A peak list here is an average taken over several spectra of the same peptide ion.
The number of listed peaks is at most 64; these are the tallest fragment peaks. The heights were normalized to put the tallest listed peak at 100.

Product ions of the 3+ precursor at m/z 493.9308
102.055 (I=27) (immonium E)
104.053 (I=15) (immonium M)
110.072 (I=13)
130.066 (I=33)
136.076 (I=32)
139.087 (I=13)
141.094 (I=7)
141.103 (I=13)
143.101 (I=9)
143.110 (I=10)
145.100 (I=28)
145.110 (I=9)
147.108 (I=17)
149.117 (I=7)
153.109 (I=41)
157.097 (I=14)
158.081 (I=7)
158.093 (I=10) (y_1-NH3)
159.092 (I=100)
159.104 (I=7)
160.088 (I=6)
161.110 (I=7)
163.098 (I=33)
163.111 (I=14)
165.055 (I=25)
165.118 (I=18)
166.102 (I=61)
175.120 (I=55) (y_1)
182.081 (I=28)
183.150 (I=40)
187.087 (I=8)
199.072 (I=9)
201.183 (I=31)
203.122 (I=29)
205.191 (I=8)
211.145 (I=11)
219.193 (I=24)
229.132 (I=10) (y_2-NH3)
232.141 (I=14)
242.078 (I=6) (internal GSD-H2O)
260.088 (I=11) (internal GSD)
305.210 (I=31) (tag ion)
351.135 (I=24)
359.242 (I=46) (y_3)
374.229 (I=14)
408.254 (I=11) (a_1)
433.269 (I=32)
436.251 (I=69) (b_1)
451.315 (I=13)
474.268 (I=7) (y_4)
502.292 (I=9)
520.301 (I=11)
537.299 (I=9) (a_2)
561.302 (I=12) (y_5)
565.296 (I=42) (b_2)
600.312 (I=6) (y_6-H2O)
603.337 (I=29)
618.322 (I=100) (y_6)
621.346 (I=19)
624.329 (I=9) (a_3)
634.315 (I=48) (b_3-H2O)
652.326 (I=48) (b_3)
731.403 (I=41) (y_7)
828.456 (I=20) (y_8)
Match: [+304.2054]-MESPLGSDLAR
Posterior probability: 99%
Modified residues: an iTRAQ 8-plex tag on the N-terminus
Calculated monoisotopic mass: 1478.7706 Da
Share of listed intensity explained: 42%
Bond coverage: 9 of 10
Source protein: Transcriptional regulator SlyA (slyA, P0A8W2)
Position in protein: 1-11
Species: Escherichia coli
Order not shown by the fragments: L9-A10

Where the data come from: The material is from Escherichia coli. The technique used to fragment the peptides was HCD.